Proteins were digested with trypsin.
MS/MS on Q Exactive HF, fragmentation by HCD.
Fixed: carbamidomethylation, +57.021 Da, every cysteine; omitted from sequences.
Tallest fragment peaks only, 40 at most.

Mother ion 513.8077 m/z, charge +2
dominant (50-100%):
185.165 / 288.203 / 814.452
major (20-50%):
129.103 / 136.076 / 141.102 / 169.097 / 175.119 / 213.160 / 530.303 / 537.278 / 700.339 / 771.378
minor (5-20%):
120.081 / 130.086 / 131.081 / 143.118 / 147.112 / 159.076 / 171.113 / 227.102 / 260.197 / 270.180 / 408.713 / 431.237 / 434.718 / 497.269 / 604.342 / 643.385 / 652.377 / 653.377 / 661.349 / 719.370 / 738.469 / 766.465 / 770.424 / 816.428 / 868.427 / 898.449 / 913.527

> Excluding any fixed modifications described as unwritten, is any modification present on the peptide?
No, none.

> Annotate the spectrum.
  175.12 y1
  185.17 a2
  213.16 b2
  270.18 b3
  431.24 y3
  530.30 y4
  643.39 y5
  814.45 y7
  913.53 y8

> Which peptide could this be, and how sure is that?
IVGNLVQQR
Est. probability: 0.99

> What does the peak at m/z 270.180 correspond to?
That peak, m/z 270.180, is b3: the first 3 residues (IVG), charge 1+.

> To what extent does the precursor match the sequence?
m/z (calc) = 513.8064; error = +2.6 ppm.